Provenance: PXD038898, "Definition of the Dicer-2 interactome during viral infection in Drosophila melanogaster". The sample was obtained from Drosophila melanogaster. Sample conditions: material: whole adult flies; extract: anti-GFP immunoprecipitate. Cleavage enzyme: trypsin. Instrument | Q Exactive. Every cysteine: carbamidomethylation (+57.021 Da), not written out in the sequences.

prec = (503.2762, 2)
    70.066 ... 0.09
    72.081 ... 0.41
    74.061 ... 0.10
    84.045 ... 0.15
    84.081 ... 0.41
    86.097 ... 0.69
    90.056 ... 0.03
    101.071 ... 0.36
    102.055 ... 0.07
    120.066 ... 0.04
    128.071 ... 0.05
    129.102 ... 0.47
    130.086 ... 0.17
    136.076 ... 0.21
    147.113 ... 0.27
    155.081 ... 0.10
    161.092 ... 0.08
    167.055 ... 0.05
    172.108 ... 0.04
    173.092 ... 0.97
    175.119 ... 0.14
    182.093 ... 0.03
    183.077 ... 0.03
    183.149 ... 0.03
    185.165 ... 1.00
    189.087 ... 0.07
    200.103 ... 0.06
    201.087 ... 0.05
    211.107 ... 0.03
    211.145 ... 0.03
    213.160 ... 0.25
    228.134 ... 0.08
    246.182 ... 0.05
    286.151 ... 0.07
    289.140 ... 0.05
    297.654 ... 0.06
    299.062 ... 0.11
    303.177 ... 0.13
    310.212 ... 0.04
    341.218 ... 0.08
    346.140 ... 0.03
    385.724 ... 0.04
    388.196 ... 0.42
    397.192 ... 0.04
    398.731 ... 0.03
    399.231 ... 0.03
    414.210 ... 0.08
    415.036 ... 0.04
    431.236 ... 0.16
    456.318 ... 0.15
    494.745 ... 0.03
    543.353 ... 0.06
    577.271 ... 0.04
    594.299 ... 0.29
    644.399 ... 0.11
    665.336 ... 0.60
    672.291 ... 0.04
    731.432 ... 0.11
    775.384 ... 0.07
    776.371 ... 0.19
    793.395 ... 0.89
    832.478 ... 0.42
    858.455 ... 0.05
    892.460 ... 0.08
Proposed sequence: LVQAYQQR
Certainty: very strong, 99%
Competing matches: none close
Molecular formula: C44H72N14O13 | Matched intensity: 55% | Cleavages seen: 7 of 7 | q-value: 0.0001 | Order not shown by the fragments: none
Peak labels: V immonium 72.081 | Q-NH3 immonium 84.045 | L/I immonium 86.097 | Q immonium 101.071 | Y immonium 136.076 | int. QA-CO 172.108 | y1 175.119 | a2 185.165 | int. QA 200.103 | b2 213.160 | int. VQ 228.134 | y2-NH3 286.151 | y4-NH3²⁺ 289.140 | y4²⁺ 297.654 | y2 303.177 | b3 341.218 | y3-NH3 414.210 | y3 431.236 | y4-NH3 577.271 | y4 594.299 | y5 665.336 | y6-NH3 776.371 | y6 793.395 | y7 892.460